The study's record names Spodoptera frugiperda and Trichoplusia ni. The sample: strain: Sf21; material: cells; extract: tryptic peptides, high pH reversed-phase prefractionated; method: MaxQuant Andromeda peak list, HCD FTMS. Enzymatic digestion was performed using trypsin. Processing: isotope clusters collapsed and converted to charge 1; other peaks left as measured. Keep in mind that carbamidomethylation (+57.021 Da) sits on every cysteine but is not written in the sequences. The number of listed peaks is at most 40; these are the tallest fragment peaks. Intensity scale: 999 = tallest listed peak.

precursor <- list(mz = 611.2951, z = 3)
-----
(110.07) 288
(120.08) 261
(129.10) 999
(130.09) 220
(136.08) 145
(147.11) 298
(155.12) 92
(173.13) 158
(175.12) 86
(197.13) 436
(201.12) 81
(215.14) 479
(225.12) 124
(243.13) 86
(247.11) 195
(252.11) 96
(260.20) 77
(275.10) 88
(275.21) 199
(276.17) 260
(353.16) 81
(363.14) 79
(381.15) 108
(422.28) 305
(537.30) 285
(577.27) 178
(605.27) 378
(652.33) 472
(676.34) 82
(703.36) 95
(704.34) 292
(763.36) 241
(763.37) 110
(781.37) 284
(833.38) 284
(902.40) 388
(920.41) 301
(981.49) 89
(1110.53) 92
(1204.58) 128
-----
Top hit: ELENHVESLEN[Deamidated]DFKK
ID confidence: near certain, 99%
PTMs: deamidation on N11 | Chemical formula: C79H122N20O30 | Calculated monoisotopic mass: 1830.8636 Da | Precursor error: -0.1 ppm | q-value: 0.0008 | From protein: Protein disulfide-isomerase A6 homolog (LOC118268073, A0A9R0EJ32) | Position in protein: 54-68 | Protein's organism: Spodoptera frugiperda | Neutral mass: 1830.863 Da
Assigned peaks:
110.07,imm H
120.08,imm F
129.10,y1-H2O
130.09,y1-NH3
147.11,y1
173.13,internal SL-CO
201.12,internal SL
215.14,a2
225.12,b2-H2O
243.13,b2
252.11,internal NH
275.21,y2
276.17,internal FK
363.14,internal ENH-H2O
381.15,internal ENH
422.28,y3
537.30,y4
605.27,b5-H2O
652.33,y5
704.34,b6-H2O
763.36,y6-H2O
781.37,y6
833.38,b7-H2O
920.41,b8-H2O
981.49,y8
1110.53,y9